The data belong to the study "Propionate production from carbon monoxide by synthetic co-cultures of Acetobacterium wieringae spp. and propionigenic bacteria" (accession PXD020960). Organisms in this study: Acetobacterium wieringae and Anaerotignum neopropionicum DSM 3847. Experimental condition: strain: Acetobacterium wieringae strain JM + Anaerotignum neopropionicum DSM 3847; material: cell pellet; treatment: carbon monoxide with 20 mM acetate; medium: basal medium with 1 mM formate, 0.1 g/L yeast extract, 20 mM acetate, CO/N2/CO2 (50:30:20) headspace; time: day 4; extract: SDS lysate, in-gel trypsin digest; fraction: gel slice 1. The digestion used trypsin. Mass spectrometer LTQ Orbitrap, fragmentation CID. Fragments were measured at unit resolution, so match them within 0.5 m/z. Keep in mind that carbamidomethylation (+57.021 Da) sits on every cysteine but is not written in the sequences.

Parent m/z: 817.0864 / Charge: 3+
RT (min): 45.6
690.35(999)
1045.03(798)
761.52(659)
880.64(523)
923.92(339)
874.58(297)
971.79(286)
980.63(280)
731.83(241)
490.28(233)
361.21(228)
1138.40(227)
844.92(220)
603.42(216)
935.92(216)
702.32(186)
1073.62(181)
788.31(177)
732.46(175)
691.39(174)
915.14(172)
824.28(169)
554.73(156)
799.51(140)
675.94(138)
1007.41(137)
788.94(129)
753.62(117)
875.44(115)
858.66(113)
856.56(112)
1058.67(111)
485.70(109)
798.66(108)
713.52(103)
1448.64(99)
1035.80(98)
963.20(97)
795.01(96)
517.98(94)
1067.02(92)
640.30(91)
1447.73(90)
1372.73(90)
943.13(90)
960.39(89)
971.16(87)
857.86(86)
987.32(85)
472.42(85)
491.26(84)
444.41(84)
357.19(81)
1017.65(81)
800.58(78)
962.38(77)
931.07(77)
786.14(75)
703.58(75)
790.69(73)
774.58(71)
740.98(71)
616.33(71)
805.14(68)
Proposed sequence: IKAGAGAFVCGEETALIASLEGER
How sure: highly likely, 90%
Modifications: only the fixed ones | Elemental formula: C105H173N29O36S | Calculated monoisotopic mass: 2448.2319 Da | Error: +2.2 ppm | Cleavages seen: 10 of 23 | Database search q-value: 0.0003 | Neutral mass: 2448.237 Da | Order taken from the database: I1-T14
Ion assignments:
m/z 361.21: y3
m/z 490.28: y4
m/z 603.42: y5
m/z 690.35: y6
m/z 761.52: y7
m/z 874.58: y8
m/z 1058.67: y10
m/z 731.83: b15^2
m/z 844.92: b17^2
m/z 880.64: b18^2
m/z 923.92: b19^2
m/z 980.63: b20^2
m/z 1045.03: b21^2
m/z 1073.62: b22^2
m/z 1138.40: b23^2
m/z 856.56: y8-H2O
m/z 858.66: y16-H2O^2
m/z 915.14: b19-H2O^2
m/z 971.79: b20-H2O^2
m/z 491.26: y4 M+1
m/z 691.39: y6 M+1
m/z 875.44: y8 M+1